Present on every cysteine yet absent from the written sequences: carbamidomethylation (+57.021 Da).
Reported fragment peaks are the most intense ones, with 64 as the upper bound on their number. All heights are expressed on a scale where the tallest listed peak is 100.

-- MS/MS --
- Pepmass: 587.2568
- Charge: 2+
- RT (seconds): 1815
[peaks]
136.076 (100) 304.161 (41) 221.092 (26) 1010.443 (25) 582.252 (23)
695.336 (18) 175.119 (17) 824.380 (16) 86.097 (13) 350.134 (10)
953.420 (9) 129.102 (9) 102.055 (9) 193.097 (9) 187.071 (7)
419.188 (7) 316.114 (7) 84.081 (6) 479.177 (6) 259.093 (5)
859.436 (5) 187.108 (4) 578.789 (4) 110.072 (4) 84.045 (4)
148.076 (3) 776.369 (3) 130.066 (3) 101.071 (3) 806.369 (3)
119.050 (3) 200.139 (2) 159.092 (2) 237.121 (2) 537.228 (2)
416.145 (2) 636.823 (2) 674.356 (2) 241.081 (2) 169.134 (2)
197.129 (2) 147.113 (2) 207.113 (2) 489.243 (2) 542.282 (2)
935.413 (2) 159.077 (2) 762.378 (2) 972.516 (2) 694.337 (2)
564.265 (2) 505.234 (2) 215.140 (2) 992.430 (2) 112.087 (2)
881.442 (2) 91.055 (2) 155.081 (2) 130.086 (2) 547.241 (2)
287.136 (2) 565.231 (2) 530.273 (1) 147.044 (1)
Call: YGEEIYDER (99%)
Chemical formula: C51H72N12O20 | Precursor error: +0.4 ppm | Bonds covered: 8 of 8 | Residues the ladder does not order: none
Fragment ions: {"175.119": "y1", "304.161": "y2", "419.188": "y3", "582.252": "y4", "695.336": "y5", "824.380": "y6", "953.420": "y7", "1010.443": "y8", "221.092": "b2", "350.134": "b3", "479.177": "b4", "287.136": "y2-NH3", "806.369": "y6-H2O", "935.413": "y7-H2O", "992.430": "y8-H2O", "193.097": "a2", "159.077": "int(GE-CO)", "187.071": "int(GE)", "241.081": "int(EE-H2O)", "259.093": "int(EE)", "316.114": "int(GEE)", "84.045": "immonium E-H2O", "86.097": "immonium L/I", "102.055": "immonium E", "112.087": "immonium R-NH3", "136.076": "immonium Y"}

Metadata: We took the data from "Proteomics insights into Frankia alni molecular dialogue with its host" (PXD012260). The material is from Frankia alni ACN14a. Sample conditions: strain: ACN14a. Proteins were proteolysed with trypsin. Measurements were performed with Q Exactive as the instrument.